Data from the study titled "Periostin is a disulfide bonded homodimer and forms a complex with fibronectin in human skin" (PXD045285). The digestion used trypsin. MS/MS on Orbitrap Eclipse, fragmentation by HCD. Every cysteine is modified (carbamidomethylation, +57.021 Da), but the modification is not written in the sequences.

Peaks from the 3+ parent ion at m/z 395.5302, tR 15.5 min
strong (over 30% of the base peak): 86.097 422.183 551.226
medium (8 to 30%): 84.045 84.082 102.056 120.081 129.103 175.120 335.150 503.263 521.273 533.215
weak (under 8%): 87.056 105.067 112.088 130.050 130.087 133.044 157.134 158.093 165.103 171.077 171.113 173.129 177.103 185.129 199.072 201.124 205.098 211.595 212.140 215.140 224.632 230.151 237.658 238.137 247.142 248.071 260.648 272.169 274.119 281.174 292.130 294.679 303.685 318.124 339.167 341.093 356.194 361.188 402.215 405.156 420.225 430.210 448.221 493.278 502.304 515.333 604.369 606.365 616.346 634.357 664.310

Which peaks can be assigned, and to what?
175.12 y1+ +R; 335.15 y2+ +C; 422.18 y3+ +S; 211.60 y3++; 551.23 y4+ +E; 664.31 y5+ +L; 230.15 b2+ +TK; 521.27 b5+ +GFS; 634.36 b6+ +L; 158.09 y1-NH3+; 318.12 y2-NH3+; 405.16 y3-NH3+; 533.22 y4-H2O+; 212.14 b2-H2O+; 503.26 b5-H2O+; 616.35 b6-H2O+; 493.28 a5+; 606.37 a6+; 173.13 int SL-CO; 177.10 int GF-CO; 201.12 int SL; 205.10 int GF; 248.07 int SC; 274.12 int GFS-H2O; 292.13 int GFS; 420.23 int KGFS; 84.05 immonium E-H2O; 84.08 immonium K-NH3; 86.10 immonium L/I; 102.06 immonium E; 112.09 immonium R-NH3; 120.08 immonium F; 133.04 immonium C(cam)

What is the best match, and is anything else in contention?
TKGFSLESCR
Est. probability: 98%

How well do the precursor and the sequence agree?
+2.7 ppm, based on a calculated m/z of 395.5291.

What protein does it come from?
Calpain-1 catalytic subunit (CAPN1, P07384), residues 582 to 591.

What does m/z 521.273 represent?
The annotation at m/z 521.273 is b5+, which stands for the first 5 residues (TKGFS), charge 1+.